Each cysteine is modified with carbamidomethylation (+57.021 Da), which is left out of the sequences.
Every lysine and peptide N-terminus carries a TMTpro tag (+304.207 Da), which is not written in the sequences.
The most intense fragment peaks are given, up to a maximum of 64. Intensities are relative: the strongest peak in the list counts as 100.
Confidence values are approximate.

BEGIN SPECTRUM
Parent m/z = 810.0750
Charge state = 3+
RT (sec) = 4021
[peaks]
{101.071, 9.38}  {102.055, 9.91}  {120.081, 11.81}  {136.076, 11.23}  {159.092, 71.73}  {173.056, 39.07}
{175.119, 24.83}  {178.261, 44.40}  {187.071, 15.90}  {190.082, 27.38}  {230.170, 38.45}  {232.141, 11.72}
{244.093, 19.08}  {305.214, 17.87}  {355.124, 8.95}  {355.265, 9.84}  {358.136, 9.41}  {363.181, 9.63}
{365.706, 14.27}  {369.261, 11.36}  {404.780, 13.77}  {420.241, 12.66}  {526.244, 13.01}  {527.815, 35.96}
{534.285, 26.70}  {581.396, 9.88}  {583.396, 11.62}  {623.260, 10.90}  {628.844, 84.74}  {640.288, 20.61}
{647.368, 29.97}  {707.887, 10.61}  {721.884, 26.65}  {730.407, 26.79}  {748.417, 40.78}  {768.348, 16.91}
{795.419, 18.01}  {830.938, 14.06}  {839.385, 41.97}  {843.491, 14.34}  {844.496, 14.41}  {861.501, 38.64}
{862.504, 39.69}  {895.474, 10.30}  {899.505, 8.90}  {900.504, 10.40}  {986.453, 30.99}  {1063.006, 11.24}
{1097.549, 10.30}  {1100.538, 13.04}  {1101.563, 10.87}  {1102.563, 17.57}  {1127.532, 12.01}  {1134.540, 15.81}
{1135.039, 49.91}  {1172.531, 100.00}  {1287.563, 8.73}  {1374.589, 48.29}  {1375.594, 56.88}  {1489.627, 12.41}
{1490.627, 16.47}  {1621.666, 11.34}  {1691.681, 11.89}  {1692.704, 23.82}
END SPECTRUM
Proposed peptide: KAMDSDWFAQNYMGR 99%
Mods: only the fixed ones
Intensity explained: 51%
Bonds covered: 14 of 14
Source protein: Trifunctional enzyme subunit beta, mitochondrial (Hadhb, Q99JY0)
Taxon: Mus musculus
Specificity: one end was not made by the enzyme
What each peak is: 1172.531 = y9 | 628.844 = b6++ | 159.092 = Imm-W | 1375.594 = y11 isotope | 1374.589 = y11 | 839.385 = y7 | 527.815 = b4++ | 986.453 = y8 | 721.884 = b7++ | 175.119 = y1 | 640.288 = y5 | 795.419 = b8++ | 305.214 = cleaved tag | 768.348 = y6 | 1490.627 = y12 isotope | 830.938 = b9++ | 404.780 = b2++ | 526.244 = y4 | 1489.627 = y12 | 1691.681 = y14 | 120.081 = Imm-F | 232.141 = y2 | 369.261 = b1++ | 136.076 = Imm-Y | 623.260 = y5-NH3 | 363.181 = y3 | 101.071 = Imm-Q | 1287.563 = y10

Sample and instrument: Organism of origin: Mus musculus. Sample details: material: heart. The proteins were cleaved with trypsin. Precursors were fragmented using HCD; instrument: Orbitrap Fusion Lumos.